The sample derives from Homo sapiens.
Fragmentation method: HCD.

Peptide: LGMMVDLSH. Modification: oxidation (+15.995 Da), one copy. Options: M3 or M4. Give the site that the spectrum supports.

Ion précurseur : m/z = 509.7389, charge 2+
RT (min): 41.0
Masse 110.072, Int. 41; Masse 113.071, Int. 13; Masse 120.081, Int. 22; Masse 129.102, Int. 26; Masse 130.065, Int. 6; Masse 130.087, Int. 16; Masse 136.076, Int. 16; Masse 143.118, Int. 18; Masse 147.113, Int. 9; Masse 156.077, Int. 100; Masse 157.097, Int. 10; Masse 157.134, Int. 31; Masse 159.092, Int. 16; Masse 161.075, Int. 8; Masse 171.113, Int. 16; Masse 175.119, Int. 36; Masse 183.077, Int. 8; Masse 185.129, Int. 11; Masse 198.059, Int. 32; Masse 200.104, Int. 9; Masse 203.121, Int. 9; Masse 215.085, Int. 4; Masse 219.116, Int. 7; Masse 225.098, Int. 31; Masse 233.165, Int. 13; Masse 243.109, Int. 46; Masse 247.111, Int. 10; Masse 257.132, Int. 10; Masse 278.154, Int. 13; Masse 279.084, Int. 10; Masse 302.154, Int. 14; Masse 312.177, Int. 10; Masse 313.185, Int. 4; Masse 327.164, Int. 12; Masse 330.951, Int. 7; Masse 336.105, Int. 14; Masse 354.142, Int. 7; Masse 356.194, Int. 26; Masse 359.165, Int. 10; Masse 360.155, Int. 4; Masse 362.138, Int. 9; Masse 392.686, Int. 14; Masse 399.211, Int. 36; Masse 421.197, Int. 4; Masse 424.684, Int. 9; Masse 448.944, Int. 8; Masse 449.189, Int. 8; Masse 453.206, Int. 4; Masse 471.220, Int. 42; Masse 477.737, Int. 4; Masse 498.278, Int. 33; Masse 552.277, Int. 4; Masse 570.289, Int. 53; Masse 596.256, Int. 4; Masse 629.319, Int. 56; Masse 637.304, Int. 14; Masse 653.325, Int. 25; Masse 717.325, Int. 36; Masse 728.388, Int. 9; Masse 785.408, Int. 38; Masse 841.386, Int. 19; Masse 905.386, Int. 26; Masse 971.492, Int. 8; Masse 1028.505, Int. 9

Evidence: b3 at 302.154, y6++ at 359.165 and y6 at 717.325. Fits M4. Does not fit M3. Site assignment: M4 (LGMM(ox)VDLSH).

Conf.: near certain, 99%
What each peak is: 110.072: H immonium, 143.118: a2, 156.077: y1, 171.113: b2, 219.116: M(ox)V-CO internal, 225.098: y2-H2O, 243.109: y2, 247.111: M(ox)V internal, 279.084: MM(ox) internal, 302.154: b3, 327.164: y6-CH4SO++, 336.105: GMM(ox) internal, 356.194: y3, 359.165: y6++, 362.138: M(ox)VD internal, 392.686: y7-CH4SO++, 421.197: a4, 424.684: y7++, 449.189: b4, 453.206: y4-H2O, 471.220: y4, 477.737: precursor-CH4SO++, 552.277: y5-H2O, 570.289: y5, 653.325: y6-CH4SO, 717.325: y6, 841.386: y8-CH4SO, 905.386: y8